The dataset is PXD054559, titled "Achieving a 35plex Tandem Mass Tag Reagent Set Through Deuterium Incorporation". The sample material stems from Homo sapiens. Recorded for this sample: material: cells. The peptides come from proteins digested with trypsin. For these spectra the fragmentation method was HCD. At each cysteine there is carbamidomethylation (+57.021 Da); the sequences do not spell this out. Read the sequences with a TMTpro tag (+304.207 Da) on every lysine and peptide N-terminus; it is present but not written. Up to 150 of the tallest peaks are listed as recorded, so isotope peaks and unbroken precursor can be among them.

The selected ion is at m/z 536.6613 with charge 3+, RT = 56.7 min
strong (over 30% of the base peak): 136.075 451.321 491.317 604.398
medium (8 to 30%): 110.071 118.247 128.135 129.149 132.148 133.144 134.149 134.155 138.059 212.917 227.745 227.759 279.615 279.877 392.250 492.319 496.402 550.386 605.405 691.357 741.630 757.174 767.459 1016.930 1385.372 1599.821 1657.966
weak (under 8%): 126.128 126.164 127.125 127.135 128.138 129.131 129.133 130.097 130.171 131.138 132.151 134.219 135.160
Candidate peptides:
1. SVIYYQVK (prob. 0.99)
Theoretical neutral mass: 1606.9580 Da | Precursor error: +2.5 ppm | Explained intensity: 61% | Bonds covered: 6 of 7 | Protein match: Dedicator of cytokinesis protein 1 (DOCK1, Q14185) | Species: Homo sapiens
Identified fragments: 126.128 tag reporter | 127.125 tag reporter | 127.135 tag reporter | 128.135 tag reporter | 128.138 tag reporter | 129.131 tag reporter | 129.133 tag reporter | 131.138 tag reporter | 132.148 tag reporter | 132.151 tag reporter | 133.144 tag reporter | 134.149 tag reporter | 134.155 tag reporter | 135.160 tag reporter | 136.075 imm(Y) | 392.250 b1 | 451.321 y1 | 491.317 b2 | 492.319 b2 isotope | 550.386 y2 | 604.398 b3 | 605.405 b3 isotope | 767.459 b4